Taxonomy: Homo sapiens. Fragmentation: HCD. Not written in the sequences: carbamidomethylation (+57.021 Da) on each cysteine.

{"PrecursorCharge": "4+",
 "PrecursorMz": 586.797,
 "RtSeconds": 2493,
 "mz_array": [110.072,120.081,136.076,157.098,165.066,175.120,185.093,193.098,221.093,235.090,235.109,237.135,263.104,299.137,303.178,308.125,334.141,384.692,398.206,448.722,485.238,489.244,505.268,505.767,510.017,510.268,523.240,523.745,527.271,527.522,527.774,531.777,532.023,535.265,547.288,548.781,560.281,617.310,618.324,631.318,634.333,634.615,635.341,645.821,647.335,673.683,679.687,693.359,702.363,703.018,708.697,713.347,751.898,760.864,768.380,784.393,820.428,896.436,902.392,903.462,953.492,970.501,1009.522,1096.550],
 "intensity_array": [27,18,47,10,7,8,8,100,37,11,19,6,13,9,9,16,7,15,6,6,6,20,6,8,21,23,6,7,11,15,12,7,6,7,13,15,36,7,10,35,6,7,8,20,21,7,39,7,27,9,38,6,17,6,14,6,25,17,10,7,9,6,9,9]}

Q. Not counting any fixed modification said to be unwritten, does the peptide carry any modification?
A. Nope.

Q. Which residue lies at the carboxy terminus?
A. R, that is, arginine.

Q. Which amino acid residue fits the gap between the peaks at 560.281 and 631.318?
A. Gap of 71.037 observed, consistent with residue mass 71.037 for alanine (A).

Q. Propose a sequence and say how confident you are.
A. GYSPSNVHVIGHSLGAHAAGEAGR - 99%

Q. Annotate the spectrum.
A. immonium H (110.072) | immonium Y (136.076) | int(SP-CO) (157.098) | y(1)+ (175.120) | int(SP) (185.093) | a(2)+ (193.098) | b(2)+ (221.093) | int(VH) (237.135) | int(PSN) (299.137) | y(3)+ (303.178) | b(3)+ (308.125) | y(8)++ (384.692) | int(PSNV) (398.206) | y(10)++ (448.722) | y(5)+ (489.244) | y(11)++ (505.268) | y(11)++ 13C (505.767) | y(21)++++ (510.017) | y(21)++++ 13C (510.268) | b(10)++ (527.774) | y(22)++++ (531.777) | y(22)++++ 13C (532.023) | int(PSNVH) (535.265) | y(17)+++ (547.288) | y(12)++ (548.781) | y(6)+ (560.281) | y(13)++ (617.310) | y(19)+++ (618.324) | y(7)+ (631.318) | int(PSNVHV) (634.333) | y(14)++ (645.821) | y(20)+++ (647.335) | y(21)+++ (679.687) | y(15)-H2O++ (693.359) | y(15)++ (702.363) | y(22)+++ (708.697) | y(16)++ (751.898) | y(8)+ (768.380) | y(17)++ (820.428) | y(10)+ (896.436) | y(20)++ (970.501) | y(11)+ (1009.522) | y(12)+ (1096.550)